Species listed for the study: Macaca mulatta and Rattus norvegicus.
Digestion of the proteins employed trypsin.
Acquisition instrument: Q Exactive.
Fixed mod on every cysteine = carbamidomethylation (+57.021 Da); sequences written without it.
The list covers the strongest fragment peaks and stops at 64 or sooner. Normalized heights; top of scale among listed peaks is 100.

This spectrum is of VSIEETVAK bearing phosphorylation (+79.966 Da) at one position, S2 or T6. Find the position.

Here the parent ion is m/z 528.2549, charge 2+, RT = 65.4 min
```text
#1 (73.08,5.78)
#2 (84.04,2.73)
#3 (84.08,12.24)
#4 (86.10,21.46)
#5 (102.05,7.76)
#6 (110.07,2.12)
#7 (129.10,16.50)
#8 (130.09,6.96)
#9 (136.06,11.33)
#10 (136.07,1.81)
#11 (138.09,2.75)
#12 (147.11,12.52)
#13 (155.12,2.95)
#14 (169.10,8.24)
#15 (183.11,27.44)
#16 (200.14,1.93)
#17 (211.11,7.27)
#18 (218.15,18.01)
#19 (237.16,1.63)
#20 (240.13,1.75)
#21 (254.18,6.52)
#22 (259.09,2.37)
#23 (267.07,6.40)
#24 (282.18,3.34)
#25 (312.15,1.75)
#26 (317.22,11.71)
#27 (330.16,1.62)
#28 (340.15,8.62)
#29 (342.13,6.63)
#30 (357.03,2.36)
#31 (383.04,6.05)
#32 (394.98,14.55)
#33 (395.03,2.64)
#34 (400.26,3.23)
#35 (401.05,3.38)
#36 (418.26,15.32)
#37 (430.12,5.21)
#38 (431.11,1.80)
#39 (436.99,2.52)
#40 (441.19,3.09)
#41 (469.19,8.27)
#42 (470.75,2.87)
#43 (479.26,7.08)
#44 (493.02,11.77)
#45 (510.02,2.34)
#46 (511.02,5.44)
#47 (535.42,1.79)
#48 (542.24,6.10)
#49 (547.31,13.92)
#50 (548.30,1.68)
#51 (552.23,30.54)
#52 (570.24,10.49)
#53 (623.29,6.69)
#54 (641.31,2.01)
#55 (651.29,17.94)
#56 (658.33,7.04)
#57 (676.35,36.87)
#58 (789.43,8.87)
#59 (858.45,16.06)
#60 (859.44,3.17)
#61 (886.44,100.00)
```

The peptide is VS(ph)IEETVAK, with the modification on S2. The ions y(4) at 418.26, y(5) at 547.31 and y(6) at 676.35 fit S2 and not T6.

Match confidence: 99%
Fragment annotation: 84.04 immonium E-H2O | 84.08 immonium K-NH3 | 86.10 immonium L/I | 102.05 immonium E | 129.10 y(1)-H2O | 130.09 y(1)-NH3 | 147.11 y(1) | 169.10 b(2)-H3PO4 | 200.14 y(2)-H2O | 218.15 y(2) | 267.07 b(2) | 282.18 b(3)-H3PO4 | 317.22 y(3) | 330.16 y(6)-NH3^2 | 418.26 y(4) | 479.26 prec-H3PO4^2 | 547.31 y(5) | 641.31 b(6)-H3PO4 | 658.33 y(6)-H2O | 676.35 y(6) | 789.43 y(7) | 858.45 y(8)-H3PO4